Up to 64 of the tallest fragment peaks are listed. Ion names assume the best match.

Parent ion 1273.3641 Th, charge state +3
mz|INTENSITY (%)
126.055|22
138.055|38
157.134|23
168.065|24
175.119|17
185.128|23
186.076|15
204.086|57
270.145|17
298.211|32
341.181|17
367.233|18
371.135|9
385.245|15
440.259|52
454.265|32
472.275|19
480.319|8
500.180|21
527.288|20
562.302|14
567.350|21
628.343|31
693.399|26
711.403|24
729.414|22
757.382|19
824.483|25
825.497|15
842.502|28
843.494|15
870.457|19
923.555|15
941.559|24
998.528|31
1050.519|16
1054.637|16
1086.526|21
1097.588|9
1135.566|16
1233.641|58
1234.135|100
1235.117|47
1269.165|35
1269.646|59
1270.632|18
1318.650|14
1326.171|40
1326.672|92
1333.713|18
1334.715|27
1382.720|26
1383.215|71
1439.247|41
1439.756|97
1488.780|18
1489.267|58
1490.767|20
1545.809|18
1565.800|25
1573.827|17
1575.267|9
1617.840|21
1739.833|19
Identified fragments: y1 +R = 175.119, y4 +PPA = 440.259, y5 +S = 527.288, y6 +T = 628.343, y7 +E = 757.382, y8 +I = 870.457, y9 +Q = 998.528, y10 +V = 1097.588, y12 +VH = 1333.713, y19^2+ = 1050.519, y21^2+ +VA = 1135.566, y23^2+ +PV = 1233.641, y24^2+ +A = 1269.165, y25^2+ +N = 1326.171, y26^2+ +L = 1382.720, y27^2+ +L = 1439.247, y28^2+ +V = 1488.780, y30^2+ +GL = 1573.827, b2 +AL = 185.128, b3 +L = 298.211, b4 +S = 385.245, b5 +S = 472.275, b8 +LSG = 729.414, b9 +L = 842.502, b10 +V = 941.559, b11 +L = 1054.637, b4-H2O = 367.233, b5-H2O = 454.265, b6-H2O = 567.350, b8-H2O = 711.403, b9-H2O = 824.483, b10-H2O = 923.555, a2 = 157.134, y23^2+ 13C = 1234.135, y25^2+ 13C = 1326.672, y12 13C = 1334.715, y26^2+ 13C = 1383.215, y27^2+ 13C = 1439.756
Ranked matches:
1. ALLSSLSGLVLLNAPVVAMTQGPHDVHVQIETSPPAR: 99%
Molecular formula: C169H281N47O51S
Calculated mass: 3817.0560 Da
Precursor mass error: +3.8 ppm
Matched intensity: 66%
Bonds covered: 23 of 36
Protein match: L-amino-acid oxidase (IL4I1, Q96RQ9)
Protein positions: 272-308
Stretches of unproven order: A1-L2, L6-S7, P15-V16, V17-A18, M19-D25, V26-H27, P34-A36

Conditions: Biological source: Homo sapiens. Sample conditions: material: ejaculated spermatozoa. Digestion was done with trypsin. Fragmented by HCD.